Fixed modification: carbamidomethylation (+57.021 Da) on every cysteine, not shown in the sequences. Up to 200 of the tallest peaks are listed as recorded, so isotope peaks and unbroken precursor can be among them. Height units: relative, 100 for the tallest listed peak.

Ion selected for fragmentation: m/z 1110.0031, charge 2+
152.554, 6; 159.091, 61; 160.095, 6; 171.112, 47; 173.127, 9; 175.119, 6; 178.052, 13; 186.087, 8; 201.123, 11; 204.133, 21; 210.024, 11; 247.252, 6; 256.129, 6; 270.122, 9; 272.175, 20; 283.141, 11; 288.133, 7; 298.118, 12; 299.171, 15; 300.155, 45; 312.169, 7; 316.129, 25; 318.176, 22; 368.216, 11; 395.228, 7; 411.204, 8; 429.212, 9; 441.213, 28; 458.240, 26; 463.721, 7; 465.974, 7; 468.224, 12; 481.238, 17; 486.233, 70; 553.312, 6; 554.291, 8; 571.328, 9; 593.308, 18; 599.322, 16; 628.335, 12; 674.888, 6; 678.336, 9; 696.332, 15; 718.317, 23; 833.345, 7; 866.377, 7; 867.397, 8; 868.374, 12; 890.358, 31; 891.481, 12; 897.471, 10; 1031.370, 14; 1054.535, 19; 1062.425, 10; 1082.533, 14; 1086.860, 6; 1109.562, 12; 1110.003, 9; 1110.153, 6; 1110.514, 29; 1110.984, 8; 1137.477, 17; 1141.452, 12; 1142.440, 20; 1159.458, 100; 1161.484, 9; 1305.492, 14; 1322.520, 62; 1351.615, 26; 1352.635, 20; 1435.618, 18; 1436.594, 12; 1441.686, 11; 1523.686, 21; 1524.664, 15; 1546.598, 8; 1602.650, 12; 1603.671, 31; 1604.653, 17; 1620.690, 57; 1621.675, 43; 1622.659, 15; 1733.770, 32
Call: GLEWIGQIYPGDGDTNYNGK with a sodium ion in place of a proton (+21.982 Da); the site is not settled
Confidence: 90%
Explained peaks:
mz,ion
159.091,Imm-W
160.095,Imm-W M+1
171.112,b2
186.087,GQ internal
204.133,y2
288.133,EW-CO internal
298.118,EW-H2O internal
299.171,IGQ internal
300.155,b3
316.129,EW internal
318.176,y3
411.204,LEW-H2O internal
429.212,LEW internal
458.240,a4
468.224,b4-H2O
481.238,y4
486.233,b4
599.322,b5
696.332,y6
718.317,y13^2
833.345,y7
867.397,y16^2
890.358,y8
897.471,b8
1062.425,y10
1110.003,parent^2
1141.452,y11-H2O
1142.440,y11-NH3
1159.458,y11
1305.492,y12-NH3
1322.520,y12
1435.618,y13
1523.686,b14
1602.650,y15-H2O
1603.671,y15-NH3
1620.690,y15
1733.770,y16

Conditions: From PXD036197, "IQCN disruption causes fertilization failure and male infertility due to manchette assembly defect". Organism: Mus musculus. The study examines how loss of the IQ-motif protein IQCN causes sperm head defects and fertilization failure. Calmodulin was immunoprecipitated from testes of wild-type and Iqcn knockout mice (two per group) and co-precipitated proteins were quantified label-free by LC-MS to find calmodulin-binding proteins altered by IQCN loss. The sample: strain: C57BL/6J; material: testis; time: 8 weeks of age; extract: calmodulin immunoprecipitation eluate. For digestion, trypsin was used. Mass spectrometer used: Q Exactive HF. The software merged each recognised isotope cluster into one peak at charge 1.